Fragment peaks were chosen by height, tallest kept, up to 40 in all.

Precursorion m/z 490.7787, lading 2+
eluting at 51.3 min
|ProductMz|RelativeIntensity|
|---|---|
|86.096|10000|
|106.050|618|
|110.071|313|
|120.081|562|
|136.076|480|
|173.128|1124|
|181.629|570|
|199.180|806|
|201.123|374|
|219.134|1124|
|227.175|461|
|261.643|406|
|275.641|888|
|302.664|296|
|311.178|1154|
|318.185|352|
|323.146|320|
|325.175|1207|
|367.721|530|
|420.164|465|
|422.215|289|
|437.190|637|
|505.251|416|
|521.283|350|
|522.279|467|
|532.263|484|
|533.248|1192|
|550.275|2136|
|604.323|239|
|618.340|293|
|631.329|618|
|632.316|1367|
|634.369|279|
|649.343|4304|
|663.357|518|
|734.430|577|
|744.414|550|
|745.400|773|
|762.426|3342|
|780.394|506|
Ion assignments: 106.050 (y1), 219.134 (y2), 323.146 (b3), 437.190 (b4), 550.275 (b5), 275.641 (b5 2+), 649.343 (b6), 325.175 (b6 2+), 762.426 (b7), 201.123 (y2-H2O), 420.164 (b4-NH3), 532.263 (b5-H2O), 533.248 (b5-NH3), 631.329 (b6-H2O), 632.316 (b6-NH3), 744.414 (b7-H2O), 745.400 (b7-NH3), 522.279 (a5), 734.430 (a7), 199.180 (int. LI-CO), 227.175 (int. LI), 422.215 (int. GHNI), 86.096 (imm. L/I), 110.071 (imm. H)
Best hit: QGHNIVLIS
Posterior probability: 0.99
PTMs: none
Chemical formula: C43H73N13O13
Error: -2.3 ppm
Matched intensity: 80%
Bond coverage: 6 of 8
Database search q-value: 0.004
Measured neutral mass: 979.543 Da
Residues whose order the peaks leave open: Q1-H3

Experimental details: Sample organism: Arabidopsis thaliana. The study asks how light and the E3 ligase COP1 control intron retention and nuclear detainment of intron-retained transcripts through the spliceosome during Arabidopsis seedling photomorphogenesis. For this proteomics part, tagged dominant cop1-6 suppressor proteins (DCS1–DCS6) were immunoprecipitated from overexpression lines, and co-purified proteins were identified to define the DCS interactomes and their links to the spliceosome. The sample: genotype: DCS1 overexpression (YFP tag); treatment: immunoprecipitation bait DCS1 (YFP tag). Cleaved with trypsin. Peptides were fragmented with HCD and the spectra were recorded on Orbitrap Fusion.